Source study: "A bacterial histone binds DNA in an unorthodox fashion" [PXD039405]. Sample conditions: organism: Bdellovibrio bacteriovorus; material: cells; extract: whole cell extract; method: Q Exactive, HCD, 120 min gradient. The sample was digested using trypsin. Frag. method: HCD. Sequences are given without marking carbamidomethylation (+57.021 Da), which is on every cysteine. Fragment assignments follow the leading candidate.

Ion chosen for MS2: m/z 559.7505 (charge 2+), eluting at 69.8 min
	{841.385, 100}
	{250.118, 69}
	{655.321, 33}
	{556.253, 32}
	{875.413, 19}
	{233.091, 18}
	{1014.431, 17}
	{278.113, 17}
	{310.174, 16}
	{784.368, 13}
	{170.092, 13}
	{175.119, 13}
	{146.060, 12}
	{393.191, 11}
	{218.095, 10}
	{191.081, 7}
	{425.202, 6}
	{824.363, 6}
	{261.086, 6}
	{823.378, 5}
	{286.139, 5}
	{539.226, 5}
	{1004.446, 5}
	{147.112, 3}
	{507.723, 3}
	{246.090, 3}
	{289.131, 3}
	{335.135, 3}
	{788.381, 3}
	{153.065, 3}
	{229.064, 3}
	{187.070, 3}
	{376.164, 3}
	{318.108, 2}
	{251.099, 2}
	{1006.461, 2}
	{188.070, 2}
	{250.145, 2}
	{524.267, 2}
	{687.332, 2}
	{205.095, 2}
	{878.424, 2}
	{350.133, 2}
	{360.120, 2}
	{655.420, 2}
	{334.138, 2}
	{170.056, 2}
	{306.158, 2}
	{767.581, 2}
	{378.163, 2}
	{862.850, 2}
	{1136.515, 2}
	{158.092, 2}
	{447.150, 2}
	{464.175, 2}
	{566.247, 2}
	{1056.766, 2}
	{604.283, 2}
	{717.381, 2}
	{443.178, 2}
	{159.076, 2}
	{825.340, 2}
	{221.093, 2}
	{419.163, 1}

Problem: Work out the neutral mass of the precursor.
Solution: That works out to 1117.486 Da: (m/z − 1.00728) × 2.

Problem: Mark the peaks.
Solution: y1 at 175.119, y2 at 306.158, y3 at 393.191, y4 at 556.253, y5 at 655.321, y6 at 784.368, y7 at 841.385, y8 at 1004.446, b2 at 278.113, b3 at 335.135, b4 at 464.175, y1-17 at 158.092, y2-17 at 289.131, y3-17 at 376.164, y4-17 at 539.226, y7-18 at 823.378, y7-17 at 824.363, b2-17 at 261.086, b3-17 at 318.108, b4-17 at 447.150, a2 at 250.118, int(GE-28) at 159.076, int(GE) at 187.070, int(YG) at 221.093, int(YS-18) at 233.091, int(YS) at 251.099, int(GEV) at 286.139, int(YGE) at 350.133

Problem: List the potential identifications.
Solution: NYGEVYSMR
Estimated confidence: 0.99

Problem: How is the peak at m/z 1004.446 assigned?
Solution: m/z 1004.446 represents y8, namely the last 8 residues (YGEVYSMR), charge 1+.